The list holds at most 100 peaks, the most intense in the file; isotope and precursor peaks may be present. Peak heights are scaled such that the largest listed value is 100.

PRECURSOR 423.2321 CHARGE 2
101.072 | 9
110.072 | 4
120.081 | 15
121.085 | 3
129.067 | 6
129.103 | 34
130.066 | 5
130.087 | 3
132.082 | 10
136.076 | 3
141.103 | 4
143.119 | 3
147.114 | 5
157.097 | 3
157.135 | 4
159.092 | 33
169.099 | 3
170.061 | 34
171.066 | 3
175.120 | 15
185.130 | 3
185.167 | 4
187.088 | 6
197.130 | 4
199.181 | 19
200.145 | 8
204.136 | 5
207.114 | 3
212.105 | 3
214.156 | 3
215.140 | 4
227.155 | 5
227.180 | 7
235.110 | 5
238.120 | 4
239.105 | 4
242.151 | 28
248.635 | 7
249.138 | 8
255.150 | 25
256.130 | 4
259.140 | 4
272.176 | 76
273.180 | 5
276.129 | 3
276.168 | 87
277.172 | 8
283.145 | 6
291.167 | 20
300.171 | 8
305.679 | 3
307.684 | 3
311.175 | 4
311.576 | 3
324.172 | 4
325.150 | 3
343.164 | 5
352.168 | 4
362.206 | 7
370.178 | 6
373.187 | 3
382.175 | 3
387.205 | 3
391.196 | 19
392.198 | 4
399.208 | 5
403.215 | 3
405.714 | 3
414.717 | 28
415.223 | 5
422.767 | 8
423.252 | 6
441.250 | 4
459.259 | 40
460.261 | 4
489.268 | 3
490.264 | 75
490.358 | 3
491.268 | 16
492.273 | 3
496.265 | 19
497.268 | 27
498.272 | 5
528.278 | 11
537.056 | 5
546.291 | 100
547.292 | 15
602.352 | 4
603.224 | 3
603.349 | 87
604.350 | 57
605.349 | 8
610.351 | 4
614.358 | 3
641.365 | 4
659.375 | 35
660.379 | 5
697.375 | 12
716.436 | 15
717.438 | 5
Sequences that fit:
1. WISPASGK, probability 0.99
PTMs: none | Calculated monoisotopic mass: 844.4443 Da | Precursor mass error: +6.3 ppm | Bond coverage: 7 of 7 | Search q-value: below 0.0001 | Source protein: DUF748 domain-containing protein (DVU_0961, Q72DG8) | Location: 356-363
Identified fragments:
* 147.114 = y1+
* 204.136 = y2+
* 291.167 = y3+
* 362.206 = y4+
* 459.259 = y5+
* 546.291 = y6+
* 659.375 = y7+
* 300.171 = b2+
* 387.205 = b3+
* 129.103 = y1-H2O+
* 130.087 = y1-NH3+
* 441.250 = y5-H2O+
* 528.278 = y6-H2O+
* 641.365 = y7-H2O+
* 272.176 = a2+
* 414.717 = prec-NH3++
* 238.120 = int. SPA-H2O
* 256.130 = int. SPA
* 343.164 = int. SPAS
* 159.092 = imm W
* 273.180 = a2+ isotope
* 415.223 = prec-NH3++ isotope
* 460.261 = y5+ isotope
* 547.292 = y6+ isotope
* 660.379 = y7+ isotope
Further peaks fit a co-eluting peptide: GAIIVDTR (2+, m/z 422.75): b2+ 129.067, y1+ 175.120, b3+ 242.151, y2+ 276.168, y3+ 391.196, y4+ 490.264, y5+ 603.349, y6+ 716.436

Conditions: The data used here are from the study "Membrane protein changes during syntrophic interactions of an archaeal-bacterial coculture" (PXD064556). The study's record names Nitratidesulfovibrio vulgaris str. Hildenborough and Methanococcus maripaludis S2. Recorded for this sample: material: whole cells; medium: CCMA medium, anaerobic, 37 °C; time: stationary phase. Enzymatic digestion was performed using trypsin. The fragmentation method was HCD, and the measurements were made on Orbitrap Exploris 480.